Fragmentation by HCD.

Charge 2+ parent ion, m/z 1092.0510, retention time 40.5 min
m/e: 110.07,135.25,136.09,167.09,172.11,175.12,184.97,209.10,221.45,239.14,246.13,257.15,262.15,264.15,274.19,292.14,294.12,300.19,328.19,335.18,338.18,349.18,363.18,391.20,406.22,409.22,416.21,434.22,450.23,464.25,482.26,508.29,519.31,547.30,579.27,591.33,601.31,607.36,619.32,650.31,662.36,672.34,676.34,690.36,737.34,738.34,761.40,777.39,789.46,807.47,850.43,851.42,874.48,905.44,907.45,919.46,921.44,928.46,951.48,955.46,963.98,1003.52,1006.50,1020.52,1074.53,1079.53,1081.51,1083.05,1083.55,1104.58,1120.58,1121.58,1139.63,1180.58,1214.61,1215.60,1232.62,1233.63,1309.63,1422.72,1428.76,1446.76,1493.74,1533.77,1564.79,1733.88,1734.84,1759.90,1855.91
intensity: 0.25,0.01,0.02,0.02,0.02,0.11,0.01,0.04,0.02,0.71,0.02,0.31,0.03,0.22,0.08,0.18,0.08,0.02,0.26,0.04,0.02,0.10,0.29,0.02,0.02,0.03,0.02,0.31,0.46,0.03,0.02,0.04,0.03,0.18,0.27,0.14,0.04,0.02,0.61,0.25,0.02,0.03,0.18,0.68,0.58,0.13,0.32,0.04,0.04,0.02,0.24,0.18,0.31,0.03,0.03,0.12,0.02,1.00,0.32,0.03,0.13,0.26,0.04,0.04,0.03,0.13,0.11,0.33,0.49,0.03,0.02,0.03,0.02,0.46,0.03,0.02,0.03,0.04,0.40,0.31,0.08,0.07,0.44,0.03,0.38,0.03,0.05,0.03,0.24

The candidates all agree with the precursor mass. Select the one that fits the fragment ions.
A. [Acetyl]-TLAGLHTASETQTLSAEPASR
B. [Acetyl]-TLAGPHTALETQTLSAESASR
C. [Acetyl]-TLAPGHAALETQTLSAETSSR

[Acetyl]-TLAPGHAALETQTLSAETSSR, listed as C. Count the b and y ions that match: 9 for A, 12 for B and 32 for C.

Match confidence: very high
Interpreted peaks: 110.07 imm H; 175.12 y1; 209.10 internal HA; 239.14 b2-H2O; 257.15 b2; 262.15 y2; 292.14 internal PGH; 300.19 a3; 328.19 b3; 349.18 y3; 363.18 internal APGH; 434.22 internal PGHAA; 450.23 y4; 464.25 b5-H2O; 482.26 b5; 547.30 internal PGHAAL; 579.27 y5; 591.33 a6; 601.31 b6-H2O; 619.32 b6; 650.31 y6; 662.36 a7; 672.34 b7-H2O; 690.36 b7; 737.34 y7; 761.40 b8; 850.43 y8; 851.42 y16++; 874.48 b9; 919.46 y18-H2O++; 928.46 y18++; 951.48 y9; 955.46 y19-NH3++; 963.98 y19++; 1003.52 b10; 1020.52 y20++; 1079.53 y10; 1083.05 parent-H2O++; 1083.55 parent-NH3++; 1104.58 b11; 1180.58 y11; 1214.61 b12-H2O; 1215.60 b12-NH3; 1232.62 b12; 1233.63 b12 isotope; 1309.63 y12; 1422.72 y13; 1428.76 b14-H2O; 1446.76 b14; 1493.74 y14; 1564.79 y15; 1733.88 b17; 1855.91 y18